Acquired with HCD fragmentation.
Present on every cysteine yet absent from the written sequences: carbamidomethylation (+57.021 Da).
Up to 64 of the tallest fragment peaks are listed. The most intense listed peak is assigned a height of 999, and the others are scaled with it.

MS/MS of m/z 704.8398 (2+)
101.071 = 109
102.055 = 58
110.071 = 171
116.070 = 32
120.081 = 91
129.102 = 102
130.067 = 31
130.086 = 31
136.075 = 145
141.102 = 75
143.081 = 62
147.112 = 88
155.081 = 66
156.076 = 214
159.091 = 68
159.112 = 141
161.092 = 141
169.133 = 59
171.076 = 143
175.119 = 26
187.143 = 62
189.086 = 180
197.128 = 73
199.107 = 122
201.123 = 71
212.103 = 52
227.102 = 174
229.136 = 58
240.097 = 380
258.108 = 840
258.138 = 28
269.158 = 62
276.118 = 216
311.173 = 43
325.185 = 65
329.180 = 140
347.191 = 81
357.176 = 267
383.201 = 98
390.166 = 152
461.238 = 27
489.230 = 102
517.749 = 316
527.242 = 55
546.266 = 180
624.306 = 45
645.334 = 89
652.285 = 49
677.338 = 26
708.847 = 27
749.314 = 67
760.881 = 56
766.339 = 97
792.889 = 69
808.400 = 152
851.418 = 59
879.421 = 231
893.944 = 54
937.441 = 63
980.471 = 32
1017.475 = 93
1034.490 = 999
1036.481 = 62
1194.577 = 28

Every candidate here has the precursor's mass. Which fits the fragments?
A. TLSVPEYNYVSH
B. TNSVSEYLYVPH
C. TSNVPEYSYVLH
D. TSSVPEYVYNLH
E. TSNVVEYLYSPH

D
Counting the matched b and y ions gives 1 for A, 2 for B, 3 for C, 11 for D and 2 for E.

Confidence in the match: confident
Assignments: 102.055 imm(E) | 110.071 imm(H) | 136.075 imm(Y) | 156.076 y1 | 161.092 a2 | 169.133 internal VP-CO | 171.076 b2-H2O | 189.086 b2 | 197.128 internal VP | 199.107 internal PE-CO | 227.102 internal PE | 258.108 b3-H2O | 269.158 y2 | 276.118 b3 | 357.176 b4-H2O | 383.201 y3 | 390.166 internal PEY | 489.230 internal VPEY | 517.749 y8^2 | 546.266 y4 | 645.334 y5 | 766.339 internal PEYVYN | 808.400 y6 | 937.441 y7 | 1034.490 y8